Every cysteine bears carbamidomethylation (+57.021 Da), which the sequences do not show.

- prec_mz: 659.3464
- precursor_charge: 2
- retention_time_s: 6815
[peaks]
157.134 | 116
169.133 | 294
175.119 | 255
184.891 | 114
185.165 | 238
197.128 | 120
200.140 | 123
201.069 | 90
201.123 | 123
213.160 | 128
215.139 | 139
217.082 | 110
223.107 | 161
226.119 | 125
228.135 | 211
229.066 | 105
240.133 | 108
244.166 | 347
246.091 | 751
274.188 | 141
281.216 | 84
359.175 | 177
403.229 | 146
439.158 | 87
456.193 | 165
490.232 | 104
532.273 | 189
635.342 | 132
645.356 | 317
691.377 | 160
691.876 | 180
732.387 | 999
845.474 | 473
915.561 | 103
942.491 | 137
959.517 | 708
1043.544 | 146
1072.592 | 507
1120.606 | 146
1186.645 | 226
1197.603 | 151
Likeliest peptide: MNLNLSLEEVR
Reliability: near certain, 99%
Other candidates: nothing close
Molecular formula: C55H96N16O19S; Precursor mass error: +1.8 ppm; Explained intensity: 63%; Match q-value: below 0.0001; From protein: Anthranilate synthase component 1 (trpE, O66849); Observed mass: 1316.678 Da; Order not shown by the fragments: none
Fragment assignments:
y1	175.119
y2	274.188
y3	403.229
y4	532.273
y5	645.356
y6	732.387
y7	845.474
y8	959.517
y9	1072.592
y10	1186.645
b2	246.091
b3	359.175
y8-NH3	942.491
b2-NH3	229.066
b4-NH3	456.193
NL-CO internal	200.140
LS internal	201.123
NL internal	228.135

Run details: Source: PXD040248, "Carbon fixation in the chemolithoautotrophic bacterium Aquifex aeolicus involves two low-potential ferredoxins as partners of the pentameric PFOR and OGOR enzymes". The origin of the sample is Aquifex aeolicus. Sample conditions: strain: VF5; material: cells; medium: SME mineral medium with H2/CO2 and thiosulfate; time: late exponential phase; extract: soluble fraction. enzyme=trypsin. Mass spectrometer: Q Exactive. Fragmentation method: HCD.